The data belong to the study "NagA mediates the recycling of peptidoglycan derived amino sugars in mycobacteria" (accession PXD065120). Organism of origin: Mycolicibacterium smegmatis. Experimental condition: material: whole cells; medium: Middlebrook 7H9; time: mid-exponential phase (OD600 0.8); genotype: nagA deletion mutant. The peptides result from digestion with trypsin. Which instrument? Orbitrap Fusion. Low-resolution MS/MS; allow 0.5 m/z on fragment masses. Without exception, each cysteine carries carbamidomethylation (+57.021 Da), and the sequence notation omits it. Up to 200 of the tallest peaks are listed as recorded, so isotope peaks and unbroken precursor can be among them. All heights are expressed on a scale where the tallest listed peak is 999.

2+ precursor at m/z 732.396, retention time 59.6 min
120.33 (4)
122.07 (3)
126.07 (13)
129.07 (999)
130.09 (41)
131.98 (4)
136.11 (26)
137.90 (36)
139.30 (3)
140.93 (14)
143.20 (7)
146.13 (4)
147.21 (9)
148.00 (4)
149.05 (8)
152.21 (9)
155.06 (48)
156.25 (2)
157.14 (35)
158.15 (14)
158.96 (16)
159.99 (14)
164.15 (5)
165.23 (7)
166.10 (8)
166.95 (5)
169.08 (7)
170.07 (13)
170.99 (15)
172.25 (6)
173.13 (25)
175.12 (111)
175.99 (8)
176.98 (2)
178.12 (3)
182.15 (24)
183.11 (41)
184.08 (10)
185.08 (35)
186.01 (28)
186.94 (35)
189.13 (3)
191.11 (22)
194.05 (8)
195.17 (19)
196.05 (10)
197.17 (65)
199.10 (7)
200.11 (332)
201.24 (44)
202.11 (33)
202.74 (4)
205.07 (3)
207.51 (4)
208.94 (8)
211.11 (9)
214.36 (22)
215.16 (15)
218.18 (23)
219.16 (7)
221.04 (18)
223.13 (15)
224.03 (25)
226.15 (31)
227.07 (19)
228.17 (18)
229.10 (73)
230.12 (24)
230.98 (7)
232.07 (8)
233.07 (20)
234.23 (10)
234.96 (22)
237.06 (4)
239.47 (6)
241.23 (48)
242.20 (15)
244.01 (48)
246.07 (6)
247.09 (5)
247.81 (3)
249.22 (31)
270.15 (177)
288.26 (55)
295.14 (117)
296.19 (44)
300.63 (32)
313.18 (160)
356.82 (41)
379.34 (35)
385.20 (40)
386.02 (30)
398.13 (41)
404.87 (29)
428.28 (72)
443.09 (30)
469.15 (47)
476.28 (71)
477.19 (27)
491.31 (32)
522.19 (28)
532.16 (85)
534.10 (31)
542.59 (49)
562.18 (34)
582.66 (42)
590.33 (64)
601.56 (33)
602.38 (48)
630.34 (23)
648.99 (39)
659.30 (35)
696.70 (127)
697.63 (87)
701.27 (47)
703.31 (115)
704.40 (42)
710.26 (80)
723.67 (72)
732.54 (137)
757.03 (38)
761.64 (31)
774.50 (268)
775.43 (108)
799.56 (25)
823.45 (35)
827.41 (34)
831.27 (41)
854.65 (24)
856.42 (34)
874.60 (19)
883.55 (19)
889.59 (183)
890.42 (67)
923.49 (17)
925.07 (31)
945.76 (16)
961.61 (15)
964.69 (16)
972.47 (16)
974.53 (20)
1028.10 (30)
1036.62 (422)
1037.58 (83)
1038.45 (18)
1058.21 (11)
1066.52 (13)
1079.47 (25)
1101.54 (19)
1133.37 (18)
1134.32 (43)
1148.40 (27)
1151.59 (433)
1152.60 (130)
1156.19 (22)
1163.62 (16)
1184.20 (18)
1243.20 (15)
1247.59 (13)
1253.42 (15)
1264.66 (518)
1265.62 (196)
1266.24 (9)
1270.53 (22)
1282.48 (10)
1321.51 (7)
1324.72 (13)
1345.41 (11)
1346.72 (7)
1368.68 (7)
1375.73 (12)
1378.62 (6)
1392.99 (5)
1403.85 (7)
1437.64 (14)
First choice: AKLDFDALNSTIR - high, 99%
PTMs: none; Molecular formula: C64H106N18O21; Bonds covered: 11 of 12; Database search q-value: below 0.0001; Source protein: Coproheme decarboxylase (chdC, A0QW25); Protein positions: 2-14; Protein's organism: Mycolicibacterium smegmatis
Peak annotations: y1 (175.12), y2 (288.26), y4 (476.28), y5 (590.33), y6 (703.31), y7 (774.50), y8 (889.59), y9 (1036.62), y10 (1151.59), y11 (1264.66), y12 2+ (696.70), b2 (200.11), b3 (313.18), b4 (428.28), y1-H2O (157.14), y2-H2O (270.15), b2-H2O (182.15), b2-NH3 (183.11), b3-H2O (295.14), b8-H2O (856.42), y4 iso1 (477.19), y6 iso1 (704.40), y7 iso1 (775.43), y8 iso1 (890.42), y9 iso1 (1037.58), y10 iso1 (1152.60), y11 iso1 (1265.62)